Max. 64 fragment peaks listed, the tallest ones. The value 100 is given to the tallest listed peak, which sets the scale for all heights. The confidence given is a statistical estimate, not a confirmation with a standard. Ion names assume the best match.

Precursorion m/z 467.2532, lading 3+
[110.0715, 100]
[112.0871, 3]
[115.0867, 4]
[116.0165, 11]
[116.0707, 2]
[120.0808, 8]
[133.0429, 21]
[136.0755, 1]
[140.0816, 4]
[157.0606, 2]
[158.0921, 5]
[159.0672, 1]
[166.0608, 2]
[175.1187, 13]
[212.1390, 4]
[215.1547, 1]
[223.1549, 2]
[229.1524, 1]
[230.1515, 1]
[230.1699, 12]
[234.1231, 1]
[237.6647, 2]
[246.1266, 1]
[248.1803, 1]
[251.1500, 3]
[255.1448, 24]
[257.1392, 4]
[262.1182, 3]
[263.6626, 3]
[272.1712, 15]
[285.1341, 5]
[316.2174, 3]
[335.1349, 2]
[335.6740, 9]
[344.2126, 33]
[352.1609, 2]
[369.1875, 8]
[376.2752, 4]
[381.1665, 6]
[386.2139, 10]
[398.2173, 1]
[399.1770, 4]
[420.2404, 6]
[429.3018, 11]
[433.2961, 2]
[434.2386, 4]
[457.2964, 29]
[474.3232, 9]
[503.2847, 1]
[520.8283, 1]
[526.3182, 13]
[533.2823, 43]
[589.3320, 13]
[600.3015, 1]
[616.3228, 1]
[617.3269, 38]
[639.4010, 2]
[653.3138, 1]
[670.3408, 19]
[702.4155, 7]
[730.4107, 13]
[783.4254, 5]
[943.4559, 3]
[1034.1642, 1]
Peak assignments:
- imm H, 110.0715
- y4+, 533.2823
- b3+, 617.3269
- b1+, 344.2126
- b2+, 457.2964
- y2-NH3+, 255.1448
- imm C(cam), 133.0429
- y5+, 670.3408
- y2+, 272.1712
- y1+, 175.1187
- a3+, 589.3320
- b4+, 730.4107
- tag ion, 230.1699
- a2+, 429.3018
- y3+, 386.2139
- y5++, 335.6740
- y3-NH3+, 369.1875
- imm F, 120.0808
- a4+, 702.4155
- y1-NH3+, 158.0921
- y6+, 783.4254
- internal HF, 285.1341
- b5++, 434.2386
- internal HF-CO, 257.1392
- internal HFN, 399.1770
- imm R-NH3, 112.0871
- a1+, 316.2174
- internal FN, 262.1182
- internal LH, 251.1500
- y7+, 943.4559
- internal LH-CO, 223.1549
- y5-NH3+, 653.3138
- b3-NH3+, 600.3015
- internal FN-CO, 234.1231
- internal LHF, 398.2173
Call: (+229.16)-NLC(+57.02)LHFNPR
Confidence: firm
Mods: a TMT 6/10/11-plex tag on the N-terminus and carbamidomethylation on C3
Chemical formula: C59[13C]4H99N18[15N]O15S
Theoretical neutral mass: 1398.7393 Da
Error: -1.1 ppm
Intensity explained: 84%
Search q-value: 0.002
Protein: Galectin-1 (Lgals1, P16045)
Protein positions: 41-49
Protein's organism: Mus musculus
Precursor neutral mass: 1398.738 Da
Cleavage: one end was not made by the enzyme
Stretches of unproven order: none

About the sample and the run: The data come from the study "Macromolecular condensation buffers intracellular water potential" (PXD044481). The material is from Mus musculus. Lysis in urea, Lys-C/trypsin digestion, TMT10plex labelling, pooled, basic pH reverse-phase fractionation into 18 fractions, nanoLC-MS/MS on Q Exactive Plus, data-dependent acquisition. Experimental condition: material: primary lung fibroblasts; tmt channels: control, hypoosmotic, hyperosmotic, low temperature, high temperature (duplicates) mixed in one run. The peptides result from digestion with trypsin. Fragmentation by HCD.